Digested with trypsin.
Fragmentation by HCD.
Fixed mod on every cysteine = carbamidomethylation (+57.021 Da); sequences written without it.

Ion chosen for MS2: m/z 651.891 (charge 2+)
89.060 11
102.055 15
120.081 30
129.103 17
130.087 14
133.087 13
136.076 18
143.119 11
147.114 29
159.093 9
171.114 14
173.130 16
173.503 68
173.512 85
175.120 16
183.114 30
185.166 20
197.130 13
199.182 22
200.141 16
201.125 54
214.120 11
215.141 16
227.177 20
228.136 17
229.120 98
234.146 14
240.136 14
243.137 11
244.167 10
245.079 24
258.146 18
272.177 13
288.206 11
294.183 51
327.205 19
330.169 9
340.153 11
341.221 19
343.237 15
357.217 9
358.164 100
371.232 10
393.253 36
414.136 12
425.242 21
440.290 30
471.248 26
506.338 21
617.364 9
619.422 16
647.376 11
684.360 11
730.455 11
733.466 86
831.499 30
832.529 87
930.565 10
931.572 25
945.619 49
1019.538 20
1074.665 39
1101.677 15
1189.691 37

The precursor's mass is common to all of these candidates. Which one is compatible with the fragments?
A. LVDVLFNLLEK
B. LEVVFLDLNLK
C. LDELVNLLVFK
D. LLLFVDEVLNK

C; LDELVNLLVFK.

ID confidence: 99%
Peak annotations: [(102.055, "imm(E)"), (120.081, "imm(F)"), (129.103, "y1-18"), (130.087, "y1-17"), (147.114, "y1"), (199.182, "internal-LL-28"), (200.141, "internal-NL-28"), (201.125, "a2"), (214.120, "internal-VN"), (215.141, "internal-EL-28"), (227.177, "internal-LL"), (228.136, "internal-NL"), (229.120, "b2"), (243.137, "internal-EL"), (245.079, "internal-DE"), (294.183, "y2"), (327.205, "internal-LVN"), (330.169, "a3"), (340.153, "b3-18"), (341.221, "internal-NLL"), (358.164, "b3"), (393.253, "y3"), (440.290, "internal-LVNL"), (471.248, "b4"), (506.338, "y4"), (619.422, "y5"), (684.360, "b6"), (733.466, "y6"), (832.529, "y7"), (945.619, "y8"), (1074.665, "y9"), (1189.691, "y10")]